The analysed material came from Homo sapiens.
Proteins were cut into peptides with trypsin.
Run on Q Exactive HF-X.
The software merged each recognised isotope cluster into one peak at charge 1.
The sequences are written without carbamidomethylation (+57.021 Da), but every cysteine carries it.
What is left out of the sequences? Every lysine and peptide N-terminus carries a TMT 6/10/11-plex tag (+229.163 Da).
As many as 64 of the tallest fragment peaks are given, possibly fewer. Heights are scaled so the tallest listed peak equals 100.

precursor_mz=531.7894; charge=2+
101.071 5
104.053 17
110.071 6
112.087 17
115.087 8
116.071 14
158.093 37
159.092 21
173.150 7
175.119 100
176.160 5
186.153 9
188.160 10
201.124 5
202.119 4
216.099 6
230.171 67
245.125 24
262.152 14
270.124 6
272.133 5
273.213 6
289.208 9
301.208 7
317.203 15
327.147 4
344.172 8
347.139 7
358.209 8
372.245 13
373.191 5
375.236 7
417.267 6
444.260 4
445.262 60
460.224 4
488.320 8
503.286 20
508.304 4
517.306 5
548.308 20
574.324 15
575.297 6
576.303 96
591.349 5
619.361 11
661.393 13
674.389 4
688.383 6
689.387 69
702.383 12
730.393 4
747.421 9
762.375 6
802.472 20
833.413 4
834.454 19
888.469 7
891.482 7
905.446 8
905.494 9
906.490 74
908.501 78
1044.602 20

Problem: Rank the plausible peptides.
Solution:
1. AAMAQWR (prob. 0.98)

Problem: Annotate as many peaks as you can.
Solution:
y1: 175.12
y6: 762.38
b1: 301.21
b2: 372.25
b3: 503.29
b4: 574.32
b5: 702.38
b6: 888.47
y1-NH3: 158.09
y2-NH3: 344.17
a1: 273.21
a5: 674.39
immonium Q: 101.07
immonium M: 104.05
immonium R-NH3: 112.09
immonium W: 159.09
whole tag: 230.17

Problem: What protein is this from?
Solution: ATP-dependent RNA helicase DDX54 (DDX54, Q8TDD1), residues 15 to 21.

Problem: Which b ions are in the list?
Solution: b1, b2, b3, b4, b5 and b6.

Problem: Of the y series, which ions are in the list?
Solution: y1 and y6.